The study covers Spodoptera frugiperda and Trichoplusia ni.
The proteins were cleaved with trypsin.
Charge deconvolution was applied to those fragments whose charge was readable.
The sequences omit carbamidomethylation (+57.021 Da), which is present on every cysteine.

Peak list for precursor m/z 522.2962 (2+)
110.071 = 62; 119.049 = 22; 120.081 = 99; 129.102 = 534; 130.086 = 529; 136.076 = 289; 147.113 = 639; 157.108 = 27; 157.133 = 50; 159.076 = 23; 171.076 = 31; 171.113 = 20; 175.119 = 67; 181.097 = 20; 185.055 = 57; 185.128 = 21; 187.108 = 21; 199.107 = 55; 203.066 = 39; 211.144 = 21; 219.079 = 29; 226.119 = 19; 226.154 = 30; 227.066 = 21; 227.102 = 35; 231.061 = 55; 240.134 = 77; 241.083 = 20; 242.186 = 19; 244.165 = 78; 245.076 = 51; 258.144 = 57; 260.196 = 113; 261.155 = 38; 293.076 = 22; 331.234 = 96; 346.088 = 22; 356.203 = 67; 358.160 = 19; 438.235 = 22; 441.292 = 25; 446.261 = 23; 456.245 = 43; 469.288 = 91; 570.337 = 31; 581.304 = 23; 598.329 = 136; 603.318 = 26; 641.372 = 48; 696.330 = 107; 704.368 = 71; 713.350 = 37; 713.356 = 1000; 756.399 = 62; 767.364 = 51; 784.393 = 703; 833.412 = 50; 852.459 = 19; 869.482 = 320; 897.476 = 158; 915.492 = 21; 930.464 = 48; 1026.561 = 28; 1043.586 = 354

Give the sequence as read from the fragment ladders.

The 2+ precursor ion, m/z 522.2962, has neutral mass 1042.578 Da.

The y series goes from the C-terminus, and its starting value is water plus a proton (19.018):
y1 147.113: +128.095 = K
y2 260.196: +113.083 = L/I
y3 331.234: +71.038 = A
y4 446.261: +115.027 = D
From the end of the y ladder to the whole peptide (MH+): 597.32 = a gap, left open

b ladder as read from the N-terminus, with a proton (1.007) as the base:
b? 356.203: +355.196 = a gap, left open
b? 469.288: +113.085 = L/I
b? 598.329: +129.041 = E
b? 713.356: +115.027 = D
b? 784.393: +71.037 = A
b? 897.476: +113.083 = L/I
MH+ - H2O - last b ion: 128.10 = K

That gives [gap 355.196]LEDALK; these steps do not settle the rest. Mass does not tell L from I, so L stands for either.

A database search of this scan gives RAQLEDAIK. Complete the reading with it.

The gap of 355.196 is RAQ, calculated 355.197.
Calculated mass 1042.577 Da; observed 1042.578 Da.

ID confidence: near certain
Peak assignments:
147.113  y1 +K
260.196  y2 +I
331.234  y3 +A
446.261  y4 +D
356.203  b3 +RAQ
469.288  b4 +L
598.329  b5 +E
713.356  b6 +D
784.393  b7 +A
897.476  b8 +I
129.102  y1-H2O
130.086  y1-NH3
242.186  y2-H2O
581.304  b5-NH3
696.330  b6-NH3
767.364  b7-NH3
441.292  a4
570.337  a5
756.399  a7
869.482  a8
1043.586  precursor
157.133  internal-AI-CO
185.128  internal-AI
227.066  internal-ED-H2O
245.076  internal-ED
358.160  internal-LED